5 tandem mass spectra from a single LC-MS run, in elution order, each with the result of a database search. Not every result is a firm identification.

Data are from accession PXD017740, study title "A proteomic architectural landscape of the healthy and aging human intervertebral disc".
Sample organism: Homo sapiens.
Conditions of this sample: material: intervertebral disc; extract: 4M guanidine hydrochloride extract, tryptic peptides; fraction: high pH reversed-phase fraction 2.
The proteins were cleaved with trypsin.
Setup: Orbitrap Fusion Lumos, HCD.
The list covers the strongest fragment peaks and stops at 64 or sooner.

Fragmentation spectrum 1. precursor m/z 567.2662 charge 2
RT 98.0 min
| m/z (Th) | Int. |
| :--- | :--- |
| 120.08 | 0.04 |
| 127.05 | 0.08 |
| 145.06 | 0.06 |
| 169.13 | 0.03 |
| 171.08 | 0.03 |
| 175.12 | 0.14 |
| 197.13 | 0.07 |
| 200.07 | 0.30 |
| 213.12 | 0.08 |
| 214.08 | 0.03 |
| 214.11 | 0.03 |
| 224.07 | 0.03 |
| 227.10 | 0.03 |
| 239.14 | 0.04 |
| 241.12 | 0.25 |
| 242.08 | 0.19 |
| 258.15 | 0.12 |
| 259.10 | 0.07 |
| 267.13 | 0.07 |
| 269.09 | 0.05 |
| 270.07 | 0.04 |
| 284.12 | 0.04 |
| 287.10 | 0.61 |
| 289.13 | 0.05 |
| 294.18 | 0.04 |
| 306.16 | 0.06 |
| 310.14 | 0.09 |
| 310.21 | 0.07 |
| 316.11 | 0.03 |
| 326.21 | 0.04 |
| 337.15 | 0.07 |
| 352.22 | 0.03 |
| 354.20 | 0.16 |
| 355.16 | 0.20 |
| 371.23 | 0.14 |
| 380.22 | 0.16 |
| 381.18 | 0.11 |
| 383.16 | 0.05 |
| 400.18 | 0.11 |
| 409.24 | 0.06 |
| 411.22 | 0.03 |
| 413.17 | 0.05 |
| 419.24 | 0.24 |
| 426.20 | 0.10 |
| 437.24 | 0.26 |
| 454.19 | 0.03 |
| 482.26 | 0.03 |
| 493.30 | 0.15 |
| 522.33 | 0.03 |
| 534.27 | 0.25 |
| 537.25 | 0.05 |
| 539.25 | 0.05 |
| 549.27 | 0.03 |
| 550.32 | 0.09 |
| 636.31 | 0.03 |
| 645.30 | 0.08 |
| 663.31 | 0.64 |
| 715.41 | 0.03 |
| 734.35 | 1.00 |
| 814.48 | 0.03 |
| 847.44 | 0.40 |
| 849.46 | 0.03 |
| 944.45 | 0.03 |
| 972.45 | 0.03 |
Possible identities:
  (cam)-DNLAEDIMR - 60%
  D(cam)NLAEDIMR - 15%
Positional isomers that this scan does not fully resolve.
Identified fragments for the leading candidate: 175.12 -> y1 | 306.16 -> y2 | 419.24 -> y3 | 534.27 -> y4 | 663.31 -> y5 | 734.35 -> y6 | 847.44 -> y7 | 287.10 -> b2 | 400.18 -> b3 | 289.13 -> y2-NH3 | 645.30 -> y5-H2O | 944.45 -> y8-NH3 | 269.09 -> b2-H2O | 270.07 -> b2-NH3 | 383.16 -> b3-NH3 | 454.19 -> b4-NH3 | 145.06 -> a1 | 259.10 -> a2 | 316.11 -> AED internal

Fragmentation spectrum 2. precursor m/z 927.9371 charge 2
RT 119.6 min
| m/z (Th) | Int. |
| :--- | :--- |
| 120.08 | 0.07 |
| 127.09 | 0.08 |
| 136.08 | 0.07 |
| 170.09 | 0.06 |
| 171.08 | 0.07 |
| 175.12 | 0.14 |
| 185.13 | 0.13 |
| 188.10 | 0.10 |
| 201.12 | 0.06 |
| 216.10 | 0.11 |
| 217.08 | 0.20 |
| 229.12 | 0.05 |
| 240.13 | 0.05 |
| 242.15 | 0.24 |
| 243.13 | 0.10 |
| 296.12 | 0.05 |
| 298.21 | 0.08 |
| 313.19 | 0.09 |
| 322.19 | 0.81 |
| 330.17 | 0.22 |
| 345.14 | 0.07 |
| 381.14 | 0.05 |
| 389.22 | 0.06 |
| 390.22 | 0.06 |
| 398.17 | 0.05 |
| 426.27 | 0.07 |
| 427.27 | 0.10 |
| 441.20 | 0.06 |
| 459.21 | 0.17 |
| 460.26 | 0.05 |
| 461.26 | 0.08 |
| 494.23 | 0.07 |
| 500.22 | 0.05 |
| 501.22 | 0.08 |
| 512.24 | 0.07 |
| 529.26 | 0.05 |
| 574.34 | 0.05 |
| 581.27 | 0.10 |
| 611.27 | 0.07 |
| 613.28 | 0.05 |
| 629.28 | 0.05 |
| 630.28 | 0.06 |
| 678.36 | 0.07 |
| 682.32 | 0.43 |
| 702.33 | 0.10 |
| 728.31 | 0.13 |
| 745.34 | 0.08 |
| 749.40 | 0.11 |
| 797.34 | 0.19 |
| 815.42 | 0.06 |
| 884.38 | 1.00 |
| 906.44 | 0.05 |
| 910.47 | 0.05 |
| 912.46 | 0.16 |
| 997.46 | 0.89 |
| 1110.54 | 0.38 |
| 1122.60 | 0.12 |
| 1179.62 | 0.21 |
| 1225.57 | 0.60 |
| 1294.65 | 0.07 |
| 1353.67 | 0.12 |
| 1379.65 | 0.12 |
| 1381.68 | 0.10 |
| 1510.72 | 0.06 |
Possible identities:
  TDLEK(carb)DIISDTSGDFR - 90%
Mods: carbamylation on K5 | Backbone bonds with an ion: 13 of 15 | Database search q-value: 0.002
Identified fragments: 175.12 -> y1 | 322.19 -> y2 | 494.23 -> y4 | 581.27 -> y5 | 682.32 -> y6 | 797.34 -> y7 | 884.38 -> y8 | 997.46 -> y9 | 1110.54 -> y10 | 1225.57 -> y11 | 613.28 -> y11^2 | 217.08 -> b2 | 330.17 -> b3 | 459.21 -> b4 | 745.34 -> b6 | 1379.65 -> y12-NH3 | 441.20 -> b4-H2O | 728.31 -> b6-NH3 | 201.12 -> IS internal | 229.12 -> DL internal | 243.13 -> LE internal | 529.26 -> DLEK(carb) internal | 120.08 -> immonium F

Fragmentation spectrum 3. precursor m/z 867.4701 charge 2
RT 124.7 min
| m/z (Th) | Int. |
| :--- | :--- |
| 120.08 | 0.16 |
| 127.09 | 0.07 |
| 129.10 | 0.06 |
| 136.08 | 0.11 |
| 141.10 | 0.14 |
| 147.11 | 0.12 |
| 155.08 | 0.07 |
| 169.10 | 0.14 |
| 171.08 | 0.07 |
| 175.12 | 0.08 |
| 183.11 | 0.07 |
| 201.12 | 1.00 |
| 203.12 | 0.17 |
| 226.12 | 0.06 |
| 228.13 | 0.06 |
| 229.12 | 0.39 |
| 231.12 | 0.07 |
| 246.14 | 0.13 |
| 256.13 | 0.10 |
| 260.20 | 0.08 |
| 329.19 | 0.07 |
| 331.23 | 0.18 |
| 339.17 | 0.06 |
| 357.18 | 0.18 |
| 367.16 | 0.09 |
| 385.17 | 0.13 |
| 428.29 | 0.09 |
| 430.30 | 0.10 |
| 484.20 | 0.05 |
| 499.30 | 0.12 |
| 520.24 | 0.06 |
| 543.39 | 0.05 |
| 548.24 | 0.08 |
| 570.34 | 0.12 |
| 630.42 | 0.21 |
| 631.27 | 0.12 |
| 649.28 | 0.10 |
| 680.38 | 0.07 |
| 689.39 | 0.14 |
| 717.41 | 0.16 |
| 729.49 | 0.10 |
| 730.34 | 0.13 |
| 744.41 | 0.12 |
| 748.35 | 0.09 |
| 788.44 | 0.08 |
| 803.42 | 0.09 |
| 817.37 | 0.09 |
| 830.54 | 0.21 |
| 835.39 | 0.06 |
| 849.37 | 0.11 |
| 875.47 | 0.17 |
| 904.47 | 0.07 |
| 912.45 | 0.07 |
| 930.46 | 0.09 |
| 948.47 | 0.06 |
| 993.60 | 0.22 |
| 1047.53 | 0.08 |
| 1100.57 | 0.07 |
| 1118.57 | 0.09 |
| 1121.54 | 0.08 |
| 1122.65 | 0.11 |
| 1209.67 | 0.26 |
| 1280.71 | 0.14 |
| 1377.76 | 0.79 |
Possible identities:
  N(deam)LQPASEYTVSLVAIK - 90%
  NLQ(deam)PASEYTVSLVAIK - 5%
Positional isomers that this scan does not fully resolve.
Mods: deamidation on N1 | Backbone bonds with an ion: 14 of 15 | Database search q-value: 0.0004 | Protein: Fibronectin (FN1, P02751)
Identified fragments for the leading candidate: 147.11 -> y1 | 260.20 -> y2 | 331.23 -> y3 | 430.30 -> y4 | 543.39 -> y5 | 630.42 -> y6 | 729.49 -> y7 | 830.54 -> y8 | 993.60 -> y9 | 1122.65 -> y10 | 1209.67 -> y11 | 1280.71 -> y12 | 1377.76 -> y13 | 689.39 -> y13^2 | 229.12 -> b2 | 357.18 -> b3 | 129.10 -> y1-H2O | 680.38 -> y13-H2O^2 | 744.41 -> y14-H2O^2 | 339.17 -> b3-H2O | 201.12 -> a2 | 141.10 -> PA-CO internal | 169.10 -> PA internal | 226.12 -> QP internal | 256.13 -> PAS internal | 385.17 -> PASE internal | 548.24 -> PASEY internal | 649.28 -> PASEYT internal | 136.08 -> immonium Y

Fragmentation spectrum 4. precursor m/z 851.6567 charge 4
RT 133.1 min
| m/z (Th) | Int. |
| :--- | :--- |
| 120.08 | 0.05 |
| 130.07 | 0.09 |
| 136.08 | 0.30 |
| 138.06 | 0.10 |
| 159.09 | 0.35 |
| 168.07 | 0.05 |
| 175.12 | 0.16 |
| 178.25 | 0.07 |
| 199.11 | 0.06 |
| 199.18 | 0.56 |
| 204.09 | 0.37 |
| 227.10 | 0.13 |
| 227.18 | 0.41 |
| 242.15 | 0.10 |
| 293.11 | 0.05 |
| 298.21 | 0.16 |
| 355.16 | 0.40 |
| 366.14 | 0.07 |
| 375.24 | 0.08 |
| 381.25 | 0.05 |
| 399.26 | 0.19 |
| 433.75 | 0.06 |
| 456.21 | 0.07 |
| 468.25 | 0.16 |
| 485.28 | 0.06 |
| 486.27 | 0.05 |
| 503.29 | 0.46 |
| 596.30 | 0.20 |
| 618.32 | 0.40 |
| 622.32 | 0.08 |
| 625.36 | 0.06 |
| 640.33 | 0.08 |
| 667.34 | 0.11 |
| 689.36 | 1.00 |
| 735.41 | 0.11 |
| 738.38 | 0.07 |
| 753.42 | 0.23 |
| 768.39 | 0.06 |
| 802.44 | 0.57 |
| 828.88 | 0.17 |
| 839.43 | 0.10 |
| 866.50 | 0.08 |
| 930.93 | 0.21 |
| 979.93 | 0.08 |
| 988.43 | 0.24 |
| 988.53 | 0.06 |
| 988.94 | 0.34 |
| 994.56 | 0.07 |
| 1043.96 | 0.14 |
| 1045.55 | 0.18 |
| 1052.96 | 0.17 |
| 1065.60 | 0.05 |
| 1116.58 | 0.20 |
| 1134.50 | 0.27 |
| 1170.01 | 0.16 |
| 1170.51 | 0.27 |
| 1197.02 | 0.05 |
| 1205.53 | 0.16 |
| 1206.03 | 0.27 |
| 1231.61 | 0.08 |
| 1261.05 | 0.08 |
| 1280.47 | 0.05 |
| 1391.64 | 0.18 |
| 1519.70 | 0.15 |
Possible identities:
  IIATPEQLQAAYEDGFHQC(cam)DAGWLADQTVR - 99%
Mods: carbamidomethylation on C19 | Backbone bonds with an ion: 25 of 29 | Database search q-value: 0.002 | Protein: Aggrecan core protein (ACAN, P16112)
Identified fragments: 175.12 -> y1 | 375.24 -> y3 | 503.29 -> y4 | 618.32 -> y5 | 689.36 -> y6 | 802.44 -> y7 | 988.53 -> y8 | 1045.55 -> y9 | 1116.58 -> y10 | 1231.61 -> y11 | 1391.64 -> y12 | 1519.70 -> y13 | 828.88 -> y14^2 | 930.93 -> y16^2 | 988.43 -> y17^2 | 1052.96 -> y18^2 | 1134.50 -> y19^2 | 1170.01 -> y20^2 | 1205.53 -> y21^2 | 227.18 -> b2 | 298.21 -> b3 | 399.26 -> b4 | 625.36 -> b6 | 753.42 -> b7 | 866.50 -> b8 | 994.56 -> b9 | 1065.60 -> b10 | 486.27 -> y4-NH3 | 979.93 -> y17-NH3^2 | 1043.96 -> y18-H2O^2 | 1197.02 -> y21-NH3^2 | 1261.05 -> y22-NH3^2 | 381.25 -> b4-H2O | 735.41 -> b7-H2O | 199.18 -> a2 | 199.11 -> TP internal | 227.10 -> PE internal | 242.15 -> QL internal | 293.11 -> YE internal | 355.16 -> PEQ internal | 456.21 -> TPEQ internal | 468.25 -> PEQL internal | 596.30 -> PEQLQ internal | 667.34 -> PEQLQA internal | 120.08 -> immonium F | 136.08 -> immonium Y | 159.09 -> immonium W | 988.94 -> y17^2 13C | 1170.51 -> y20^2 13C | 1206.03 -> y21^2 13C

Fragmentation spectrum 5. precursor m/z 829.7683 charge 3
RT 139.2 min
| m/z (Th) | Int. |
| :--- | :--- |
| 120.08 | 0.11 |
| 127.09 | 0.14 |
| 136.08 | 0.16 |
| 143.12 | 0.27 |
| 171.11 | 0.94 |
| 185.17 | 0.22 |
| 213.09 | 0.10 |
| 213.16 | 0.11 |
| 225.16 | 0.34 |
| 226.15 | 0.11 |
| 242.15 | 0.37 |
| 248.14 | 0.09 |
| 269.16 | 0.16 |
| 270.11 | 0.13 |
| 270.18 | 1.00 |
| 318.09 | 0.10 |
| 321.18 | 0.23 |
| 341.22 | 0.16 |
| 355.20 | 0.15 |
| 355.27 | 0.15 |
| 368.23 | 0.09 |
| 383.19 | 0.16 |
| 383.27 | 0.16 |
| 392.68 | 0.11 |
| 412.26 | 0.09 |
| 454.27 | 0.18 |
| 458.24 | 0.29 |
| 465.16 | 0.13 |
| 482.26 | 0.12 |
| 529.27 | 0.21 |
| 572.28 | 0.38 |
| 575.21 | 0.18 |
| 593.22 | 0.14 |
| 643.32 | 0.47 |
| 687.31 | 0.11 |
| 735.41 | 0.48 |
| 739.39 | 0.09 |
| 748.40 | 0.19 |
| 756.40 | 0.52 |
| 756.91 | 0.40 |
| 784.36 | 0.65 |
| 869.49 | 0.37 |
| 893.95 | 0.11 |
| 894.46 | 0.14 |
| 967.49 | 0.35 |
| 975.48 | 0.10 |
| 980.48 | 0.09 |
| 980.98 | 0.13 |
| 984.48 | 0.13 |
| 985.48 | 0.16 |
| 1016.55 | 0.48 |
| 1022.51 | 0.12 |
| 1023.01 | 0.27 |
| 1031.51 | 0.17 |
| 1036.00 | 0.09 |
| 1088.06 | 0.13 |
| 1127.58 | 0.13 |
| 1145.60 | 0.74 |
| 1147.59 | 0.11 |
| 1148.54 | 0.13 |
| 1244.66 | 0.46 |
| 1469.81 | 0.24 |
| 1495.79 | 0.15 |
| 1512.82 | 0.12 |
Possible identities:
  VAVIQFSDDPK(carb)VEFLLNAHSSK - 45%
Identified fragments: 321.18 -> y3 | 458.24 -> y4 | 529.27 -> y5 | 643.32 -> y6 | 756.40 -> y7 | 869.49 -> y8 | 1016.55 -> y9 | 1145.60 -> y10 | 1244.66 -> y11 | 1512.82 -> y13 | 756.91 -> y13^2 | 171.11 -> b2 | 270.18 -> b3 | 383.27 -> b4 | 975.48 -> b9 | 1127.58 -> b20^2 | 1495.79 -> y13-NH3 | 748.40 -> y13-NH3^2 | 980.48 -> y17-NH3^2 | 143.12 -> a2 | 355.27 -> a4 | 185.17 -> VI-CO internal | 213.09 -> DP internal | 213.16 -> VI internal | 242.15 -> IQ internal | 269.16 -> PK(carb) internal | 318.09 -> SDD internal | 341.22 -> VIQ internal | 368.23 -> PK(carb)V internal | 412.26 -> AVIQ internal | 465.16 -> FSDD internal | 120.08 -> immonium F | 980.98 -> y17-NH3^2 13C